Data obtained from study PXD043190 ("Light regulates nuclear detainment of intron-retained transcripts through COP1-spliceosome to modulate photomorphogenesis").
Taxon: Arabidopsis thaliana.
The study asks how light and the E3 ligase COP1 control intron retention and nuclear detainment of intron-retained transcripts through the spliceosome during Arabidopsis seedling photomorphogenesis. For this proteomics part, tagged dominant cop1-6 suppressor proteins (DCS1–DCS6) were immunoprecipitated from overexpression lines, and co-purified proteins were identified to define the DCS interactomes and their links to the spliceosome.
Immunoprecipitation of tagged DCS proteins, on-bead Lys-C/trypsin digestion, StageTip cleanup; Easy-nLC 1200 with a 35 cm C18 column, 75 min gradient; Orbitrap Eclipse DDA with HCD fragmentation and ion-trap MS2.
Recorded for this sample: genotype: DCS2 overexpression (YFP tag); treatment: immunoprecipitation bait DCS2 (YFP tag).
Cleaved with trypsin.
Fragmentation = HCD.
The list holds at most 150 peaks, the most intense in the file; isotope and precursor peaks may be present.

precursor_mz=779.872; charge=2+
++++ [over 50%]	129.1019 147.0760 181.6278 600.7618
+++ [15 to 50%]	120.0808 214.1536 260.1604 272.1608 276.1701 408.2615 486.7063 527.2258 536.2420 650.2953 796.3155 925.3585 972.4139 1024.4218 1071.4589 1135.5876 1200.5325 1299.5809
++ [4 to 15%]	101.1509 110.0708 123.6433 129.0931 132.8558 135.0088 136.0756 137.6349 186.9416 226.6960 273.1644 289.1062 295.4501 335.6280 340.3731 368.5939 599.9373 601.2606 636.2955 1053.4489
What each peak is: 600.7618 -> b10^2; 147.0760 -> y1; 650.2953 -> b11^2; 486.7063 -> b8^2; 1299.5809 -> b11; 1071.4589 -> b9; 276.1701 -> b2; 260.1604 -> y2; 972.4139 -> b8; 536.2420 -> b9^2; 1200.5325 -> b10; 120.0808 -> Imm-F; 601.2606 -> b10^2 M+1; 110.0708 -> Imm-H; 1053.4489 -> b9-H2O
Rank 1: FKAEDDEHVEVIQ
Estimated confidence: 0.95
Molecular formula: C68H103N17O25
Measured neutral mass: 1557.729 Da
Specificity: one end was not made by the enzyme
Order taken from the database: F1-K2, A3-H8